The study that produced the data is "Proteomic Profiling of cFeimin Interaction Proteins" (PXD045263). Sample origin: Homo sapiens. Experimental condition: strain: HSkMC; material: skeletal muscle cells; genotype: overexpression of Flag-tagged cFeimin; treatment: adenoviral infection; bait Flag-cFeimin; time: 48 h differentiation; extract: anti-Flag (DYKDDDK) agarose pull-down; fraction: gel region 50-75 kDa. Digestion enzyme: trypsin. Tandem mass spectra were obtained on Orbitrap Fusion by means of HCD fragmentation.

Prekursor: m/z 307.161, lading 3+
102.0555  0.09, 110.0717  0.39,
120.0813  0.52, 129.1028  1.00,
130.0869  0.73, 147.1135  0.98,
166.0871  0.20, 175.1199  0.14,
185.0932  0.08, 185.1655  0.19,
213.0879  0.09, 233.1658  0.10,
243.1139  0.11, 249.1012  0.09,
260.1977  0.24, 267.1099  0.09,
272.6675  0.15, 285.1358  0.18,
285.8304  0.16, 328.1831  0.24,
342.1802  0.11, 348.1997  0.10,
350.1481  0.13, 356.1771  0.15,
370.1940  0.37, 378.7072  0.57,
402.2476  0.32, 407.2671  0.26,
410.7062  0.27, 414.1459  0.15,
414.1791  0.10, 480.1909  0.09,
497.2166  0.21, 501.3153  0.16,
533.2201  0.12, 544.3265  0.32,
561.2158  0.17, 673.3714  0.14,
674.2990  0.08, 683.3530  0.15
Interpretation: VM(+15.99)EHFIK
Certainty: near certain, 99%
Close rivals: none in contention
Modified residues: oxidation on M2 | Elemental formula: C42H66N10O11S | Share of listed intensity explained: 70% | Organism: Homo sapiens | Observed mass: 918.461 Da
Peak identities: 147.1135 (y_1), 260.1977 (y_2), 407.2671 (y_3), 544.3265 (y_4), 272.6675 (y_4^2), 673.3714 (y_5), 410.7062 (y_6^2), 129.1028 (y_1-H2O), 130.0869 (y_1-NH3), 328.1831 (y_5-H2O^2), 378.7072 (y_6-CH4SO^2), 285.8304 (prec-CH4SO^3), 249.1012 (internal EH-H2O), 267.1099 (internal EH), 285.1358 (internal HF), 414.1459 (internal M(+15.99)EH), 414.1791 (internal EHF), 561.2158 (internal M(+15.99)EHF), 102.0555 (Imm-E), 110.0717 (Imm-H), 120.0813 (Imm-F)